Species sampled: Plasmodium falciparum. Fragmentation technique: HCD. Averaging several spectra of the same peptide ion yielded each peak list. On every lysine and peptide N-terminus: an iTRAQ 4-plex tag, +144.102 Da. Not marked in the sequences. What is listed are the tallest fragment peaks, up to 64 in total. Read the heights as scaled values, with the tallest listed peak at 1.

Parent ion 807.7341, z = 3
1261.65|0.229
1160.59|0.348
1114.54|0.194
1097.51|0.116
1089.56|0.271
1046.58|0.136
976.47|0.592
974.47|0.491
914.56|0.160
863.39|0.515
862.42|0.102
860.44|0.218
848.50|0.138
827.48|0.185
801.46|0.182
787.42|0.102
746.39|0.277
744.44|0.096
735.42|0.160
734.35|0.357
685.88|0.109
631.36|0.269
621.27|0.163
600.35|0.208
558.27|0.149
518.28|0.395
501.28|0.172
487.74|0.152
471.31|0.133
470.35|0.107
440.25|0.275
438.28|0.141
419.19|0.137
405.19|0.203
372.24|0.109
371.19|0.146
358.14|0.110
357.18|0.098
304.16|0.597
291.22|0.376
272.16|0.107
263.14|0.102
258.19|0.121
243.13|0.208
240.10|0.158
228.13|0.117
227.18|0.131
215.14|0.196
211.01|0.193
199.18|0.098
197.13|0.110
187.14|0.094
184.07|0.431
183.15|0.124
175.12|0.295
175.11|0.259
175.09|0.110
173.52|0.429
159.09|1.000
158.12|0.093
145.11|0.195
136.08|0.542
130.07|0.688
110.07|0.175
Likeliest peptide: MEILDNNWTALLELW(+15.99)DER (99%)
Mods: oxidation on W15
Intensity explained: 44%
Cleavages seen: 14 of 17
Identified fragments:
- 145.11: whole tag
- 159.09: imm W
- 175.12: y1
- 199.18: IL-CO internal
- 215.14: EI-CO internal
- 227.18: IL internal
- 243.13: EI internal
- 304.16: y2
- 405.19: b2
- 419.19: y3
- 518.28: b3
- 621.27: y4
- 631.36: b4
- 734.35: y5
- 746.39: b5
- 860.44: b6
- 863.39: y6
- 974.47: b7
- 976.47: y7
- 1089.56: y8